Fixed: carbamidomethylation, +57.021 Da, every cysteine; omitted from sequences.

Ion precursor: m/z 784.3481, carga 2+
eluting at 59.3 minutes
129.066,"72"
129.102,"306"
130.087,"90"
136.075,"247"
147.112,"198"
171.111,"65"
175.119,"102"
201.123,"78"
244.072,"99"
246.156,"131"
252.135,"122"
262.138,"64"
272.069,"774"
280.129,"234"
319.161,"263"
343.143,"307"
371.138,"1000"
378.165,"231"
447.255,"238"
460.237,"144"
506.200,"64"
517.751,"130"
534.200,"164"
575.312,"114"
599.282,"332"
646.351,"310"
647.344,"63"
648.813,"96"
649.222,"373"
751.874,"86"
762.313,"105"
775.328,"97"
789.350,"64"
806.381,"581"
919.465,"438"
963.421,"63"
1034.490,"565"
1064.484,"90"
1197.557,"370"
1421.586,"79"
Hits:
1) [-17.0265]-QCVYDLCAQKGDK (prob. 99%)
PTMs: cyclisation to pyroglutamate on the N-terminus
Formula: C65H102N18O23S2
Calculated monoisotopic mass: 1566.6807 Da
Precursor mass error: +0.6 ppm
Matched intensity: 86%
Backbone bonds with an ion: 11 of 12
Organism: Homo sapiens
Precursor neutral mass: 1566.682 Da
Order not shown by the fragments: Q1-C2
Ions assigned: 129.102 is y(1)-H2O, 130.087 is y(1)-NH3, 136.075 is immonium Y, 147.112 is y(1), 244.072 is a(2), 262.138 is y(2), 272.069 is b(2), 319.161 is y(3), 343.143 is a(3), 371.138 is b(3), 378.165 is internal-VYD, 447.255 is y(4), 460.237 is y(8)++, 517.751 is y(9)++, 534.200 is b(4), 575.312 is y(5), 599.282 is y(10)++, 646.351 is y(6), 648.813 is y(11)++, 649.222 is b(5), 762.313 is b(6), 789.350 is y(7)-NH3, 806.381 is y(7), 919.465 is y(8), 1034.490 is y(9), 1197.557 is y(10), 1421.586 is b(12)

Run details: Proteins were subjected to digestion with trypsin.